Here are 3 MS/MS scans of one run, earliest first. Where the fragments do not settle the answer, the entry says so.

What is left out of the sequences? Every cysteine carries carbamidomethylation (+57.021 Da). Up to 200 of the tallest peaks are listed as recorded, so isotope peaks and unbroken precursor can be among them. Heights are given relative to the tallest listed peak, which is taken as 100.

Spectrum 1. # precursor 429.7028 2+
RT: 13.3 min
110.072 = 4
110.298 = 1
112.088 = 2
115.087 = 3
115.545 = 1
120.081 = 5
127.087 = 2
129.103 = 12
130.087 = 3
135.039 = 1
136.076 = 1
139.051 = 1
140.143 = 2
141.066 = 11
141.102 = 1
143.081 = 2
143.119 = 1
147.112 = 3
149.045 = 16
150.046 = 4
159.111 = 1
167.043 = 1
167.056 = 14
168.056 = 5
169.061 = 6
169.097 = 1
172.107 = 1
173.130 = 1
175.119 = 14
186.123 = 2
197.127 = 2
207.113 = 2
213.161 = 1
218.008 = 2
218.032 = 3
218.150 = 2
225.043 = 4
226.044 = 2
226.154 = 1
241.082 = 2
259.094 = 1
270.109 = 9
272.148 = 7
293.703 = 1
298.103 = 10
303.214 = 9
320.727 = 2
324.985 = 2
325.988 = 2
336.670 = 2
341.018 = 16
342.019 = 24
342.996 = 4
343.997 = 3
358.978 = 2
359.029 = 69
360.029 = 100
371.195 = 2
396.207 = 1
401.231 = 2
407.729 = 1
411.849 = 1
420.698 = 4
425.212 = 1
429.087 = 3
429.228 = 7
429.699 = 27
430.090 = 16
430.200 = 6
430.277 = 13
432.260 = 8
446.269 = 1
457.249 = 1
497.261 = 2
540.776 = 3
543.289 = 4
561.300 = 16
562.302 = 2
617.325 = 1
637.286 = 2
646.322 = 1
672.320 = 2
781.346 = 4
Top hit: [-17.0265]-QEGEEKR, probability 65%
Annotated peaks: immonium R-NH3 at 112.088; y1 at 175.119; b2 at 241.082; a3 at 270.109; y4-H2O++ at 272.148; b3 at 298.103; y2 at 303.214; parent-H2O++ at 420.698; parent++ at 429.699; parent++ isotope at 430.200; y3 at 432.260; y4-H2O at 543.289; y4 at 561.300; y4 isotope at 562.302

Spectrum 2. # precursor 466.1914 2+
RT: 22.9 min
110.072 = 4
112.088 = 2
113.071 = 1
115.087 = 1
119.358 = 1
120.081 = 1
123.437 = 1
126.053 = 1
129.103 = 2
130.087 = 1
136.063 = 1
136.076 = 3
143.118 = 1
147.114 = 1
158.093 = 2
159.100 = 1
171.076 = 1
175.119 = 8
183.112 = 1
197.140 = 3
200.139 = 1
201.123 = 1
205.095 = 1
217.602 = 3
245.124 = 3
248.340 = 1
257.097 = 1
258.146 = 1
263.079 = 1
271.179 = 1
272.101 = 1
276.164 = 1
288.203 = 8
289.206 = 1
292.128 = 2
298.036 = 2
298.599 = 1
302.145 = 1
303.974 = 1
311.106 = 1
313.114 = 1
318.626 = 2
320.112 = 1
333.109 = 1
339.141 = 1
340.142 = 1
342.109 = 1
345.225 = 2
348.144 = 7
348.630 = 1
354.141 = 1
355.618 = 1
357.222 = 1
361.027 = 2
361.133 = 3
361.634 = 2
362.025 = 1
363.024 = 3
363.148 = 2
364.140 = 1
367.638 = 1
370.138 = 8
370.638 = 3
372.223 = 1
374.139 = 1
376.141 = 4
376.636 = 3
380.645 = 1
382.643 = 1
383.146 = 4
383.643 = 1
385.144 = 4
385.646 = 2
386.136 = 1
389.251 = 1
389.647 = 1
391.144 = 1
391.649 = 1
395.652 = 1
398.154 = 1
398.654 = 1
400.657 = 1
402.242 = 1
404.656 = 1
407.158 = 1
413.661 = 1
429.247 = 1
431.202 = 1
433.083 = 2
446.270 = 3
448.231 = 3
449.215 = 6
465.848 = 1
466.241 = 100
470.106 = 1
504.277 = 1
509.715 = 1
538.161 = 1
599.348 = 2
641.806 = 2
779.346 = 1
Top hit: unassigned

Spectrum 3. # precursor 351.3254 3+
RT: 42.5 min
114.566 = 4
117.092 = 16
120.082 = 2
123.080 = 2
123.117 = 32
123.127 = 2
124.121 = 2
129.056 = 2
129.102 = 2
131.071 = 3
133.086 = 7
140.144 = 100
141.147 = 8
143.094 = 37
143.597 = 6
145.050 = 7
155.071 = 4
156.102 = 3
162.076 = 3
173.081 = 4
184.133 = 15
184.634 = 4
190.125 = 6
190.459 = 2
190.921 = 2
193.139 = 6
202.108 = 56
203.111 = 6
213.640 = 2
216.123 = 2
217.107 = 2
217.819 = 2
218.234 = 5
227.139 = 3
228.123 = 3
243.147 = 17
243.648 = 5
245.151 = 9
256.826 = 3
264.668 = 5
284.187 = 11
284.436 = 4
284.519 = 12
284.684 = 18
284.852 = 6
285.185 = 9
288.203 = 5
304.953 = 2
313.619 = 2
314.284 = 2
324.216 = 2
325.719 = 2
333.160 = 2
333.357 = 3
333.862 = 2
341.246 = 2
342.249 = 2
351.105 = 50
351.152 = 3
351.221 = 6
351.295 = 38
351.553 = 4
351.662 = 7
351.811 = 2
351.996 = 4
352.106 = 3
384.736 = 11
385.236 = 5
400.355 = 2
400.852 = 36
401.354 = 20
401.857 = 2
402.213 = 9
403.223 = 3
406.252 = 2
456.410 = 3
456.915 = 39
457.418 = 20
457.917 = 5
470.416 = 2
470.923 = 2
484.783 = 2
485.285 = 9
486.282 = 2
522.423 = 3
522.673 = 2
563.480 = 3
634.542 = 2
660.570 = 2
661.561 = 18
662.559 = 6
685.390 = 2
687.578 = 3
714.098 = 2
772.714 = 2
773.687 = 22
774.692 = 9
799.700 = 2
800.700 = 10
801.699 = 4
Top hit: no peptide assigned

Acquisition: Origin (species): Homo sapiens. The protease used was trypsin. Instrument = Q Exactive; fragmentation = HCD.